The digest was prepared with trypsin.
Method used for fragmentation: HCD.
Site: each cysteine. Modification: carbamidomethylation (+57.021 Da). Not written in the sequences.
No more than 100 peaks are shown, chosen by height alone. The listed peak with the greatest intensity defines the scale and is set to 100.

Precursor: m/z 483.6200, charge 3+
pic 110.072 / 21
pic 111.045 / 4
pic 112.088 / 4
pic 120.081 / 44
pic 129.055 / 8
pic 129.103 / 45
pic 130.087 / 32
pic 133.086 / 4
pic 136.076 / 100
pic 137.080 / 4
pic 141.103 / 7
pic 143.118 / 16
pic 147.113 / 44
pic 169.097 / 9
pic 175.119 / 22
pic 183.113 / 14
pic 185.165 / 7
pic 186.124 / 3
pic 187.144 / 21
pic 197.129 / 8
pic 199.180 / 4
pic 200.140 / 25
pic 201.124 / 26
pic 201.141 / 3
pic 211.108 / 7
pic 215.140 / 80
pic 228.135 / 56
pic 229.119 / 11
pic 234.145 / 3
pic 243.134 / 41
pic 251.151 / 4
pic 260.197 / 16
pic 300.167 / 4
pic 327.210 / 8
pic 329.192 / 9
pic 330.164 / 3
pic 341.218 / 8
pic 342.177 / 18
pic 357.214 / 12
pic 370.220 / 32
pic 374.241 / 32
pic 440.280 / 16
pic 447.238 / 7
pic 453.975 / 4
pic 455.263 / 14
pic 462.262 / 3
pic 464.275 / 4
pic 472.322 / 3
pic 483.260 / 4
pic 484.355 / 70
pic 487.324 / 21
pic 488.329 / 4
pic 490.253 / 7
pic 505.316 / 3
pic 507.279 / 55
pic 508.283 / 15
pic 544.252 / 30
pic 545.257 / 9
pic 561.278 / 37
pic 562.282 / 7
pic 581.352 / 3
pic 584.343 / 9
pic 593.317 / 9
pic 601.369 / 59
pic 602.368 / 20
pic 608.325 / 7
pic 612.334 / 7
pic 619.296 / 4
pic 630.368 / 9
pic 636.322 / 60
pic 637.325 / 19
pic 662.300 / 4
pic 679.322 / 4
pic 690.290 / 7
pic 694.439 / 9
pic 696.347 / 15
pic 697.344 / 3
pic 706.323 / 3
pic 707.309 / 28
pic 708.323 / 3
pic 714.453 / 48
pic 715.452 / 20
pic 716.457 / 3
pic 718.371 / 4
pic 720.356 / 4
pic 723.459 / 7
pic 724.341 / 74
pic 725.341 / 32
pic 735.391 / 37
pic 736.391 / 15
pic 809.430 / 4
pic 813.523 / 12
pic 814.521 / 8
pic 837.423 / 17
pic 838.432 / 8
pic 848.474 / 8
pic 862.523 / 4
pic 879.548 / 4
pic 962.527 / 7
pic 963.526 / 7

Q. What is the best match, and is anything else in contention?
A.
  (+43.01)-GIRHEVININLK, probability 0.90

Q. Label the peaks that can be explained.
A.
| m/z | ion |
|---|---|
| 110.072 | immonium H |
| 112.088 | immonium R-NH3 |
| 129.103 | y1-H2O |
| 130.087 | y1-NH3 |
| 147.113 | y1 |
| 186.124 | a2 |
| 260.197 | y2 |
| 341.218 | int. INI |
| 342.177 | int. NIN |
| 357.214 | y3-NH3 |
| 370.220 | b3 |
| 374.241 | y3 |
| 455.263 | int. ININ |
| 487.324 | y4 |
| 488.329 | y4 M+1 |
| 490.253 | b4-NH3 |
| 507.279 | b4 |
| 508.283 | b4 M+1 |
| 584.343 | y5-NH3 |
| 601.369 | y5 |
| 602.368 | y5 M+1 |
| 608.325 | a5 |
| 619.296 | b5-NH3 |
| 636.322 | b5 |
| 637.325 | b5 M+1 |
| 714.453 | y6 |
| 715.452 | y6 M+1 |
| 716.457 | y6 M+2 |
| 718.371 | b6-NH3 |
| 735.391 | b6 |
| 736.391 | b6 M+1 |
| 813.523 | y7 |
| 814.521 | y7 M+1 |
| 848.474 | b7 |
| 962.527 | b8 |
| 963.526 | b8 M+1 |

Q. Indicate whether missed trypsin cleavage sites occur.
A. The enzyme failed to cut after R3, giving a count of 1.

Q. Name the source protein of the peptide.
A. Glutathione S-transferase omega-1 (GSTO1, P78417), residues 46 to 57.

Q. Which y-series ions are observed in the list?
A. y1, y2, y3, y4, y5, y6 and y7.

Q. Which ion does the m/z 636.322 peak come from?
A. The peak at m/z 636.322 belongs to b5, i.e. the first 5 residues (GIRHE), charge 1+.